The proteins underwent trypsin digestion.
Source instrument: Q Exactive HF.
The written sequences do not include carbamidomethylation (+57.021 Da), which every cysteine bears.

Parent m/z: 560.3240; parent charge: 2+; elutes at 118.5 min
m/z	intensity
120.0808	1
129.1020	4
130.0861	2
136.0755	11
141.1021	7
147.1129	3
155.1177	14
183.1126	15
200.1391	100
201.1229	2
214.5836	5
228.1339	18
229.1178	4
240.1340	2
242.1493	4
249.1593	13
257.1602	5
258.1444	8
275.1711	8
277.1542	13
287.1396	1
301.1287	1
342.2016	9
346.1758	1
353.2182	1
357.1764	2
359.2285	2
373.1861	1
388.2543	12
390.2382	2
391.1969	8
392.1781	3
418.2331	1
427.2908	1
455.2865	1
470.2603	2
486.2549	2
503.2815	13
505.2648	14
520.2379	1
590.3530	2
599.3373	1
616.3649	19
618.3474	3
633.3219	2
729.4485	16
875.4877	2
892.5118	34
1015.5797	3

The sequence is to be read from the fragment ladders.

At charge 2+, a precursor m/z of 560.3240 gives a neutral mass of 1118.633 Da.

Starting from water plus a proton (19.018), the y series reads from the C-terminus:
y1 147.1129: +128.0951 = K
y2 275.1711: +128.0582 = Q
y3 388.2543: +113.0832 = L/I
y4 503.2815: +115.0272 = D
y5 616.3649: +113.0834 = L/I
y6 729.4485: +113.0836 = L/I
y7 892.5118: +163.0633 = Y
Going from the last y ion to the whole peptide (MH+): 227.13 = tentatively A + R, or L/I + N, or Q + V, order unknown

b ions read from the N-terminal end; the starting point is a proton (1.007):
b2 228.1339: +227.1266 = tentatively A + R, or L/I + N, or Q + V, order unknown
b3 391.1969: +163.0630 = Y

These steps get as far as (227.1266 Da)YLLDLQK, leaving the gaps open. L stands for leucine or isoleucine, which have the same mass.

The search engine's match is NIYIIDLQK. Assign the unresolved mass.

227.1266 = NI (calculated 227.127)
Peptide mass: 1118.634 Da (calculated).

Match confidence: 0.99
Annotation: 129.1020 y1-H2O | 130.0861 y1-NH3 | 136.0755 immonium Y | 147.1129 y1 | 200.1391 a2 | 201.1229 ID-CO internal | 228.1339 b2 | 229.1178 ID internal | 242.1493 LQ internal | 249.1593 IY-CO internal | 257.1602 y2-H2O | 258.1444 y2-NH3 | 275.1711 y2 | 277.1542 IY internal | 342.2016 IID internal | 357.1764 DLQ internal | 373.1861 b3-H2O | 388.2543 y3 | 390.2382 IYI internal | 391.1969 b3 | 455.2865 IIDL internal | 470.2603 IDLQ internal | 486.2549 y4-NH3 | 503.2815 y4 | 505.2648 YIID internal | 599.3373 y5-NH3 | 616.3649 y5 | 729.4485 y6 | 875.4877 y7-NH3 | 892.5118 y7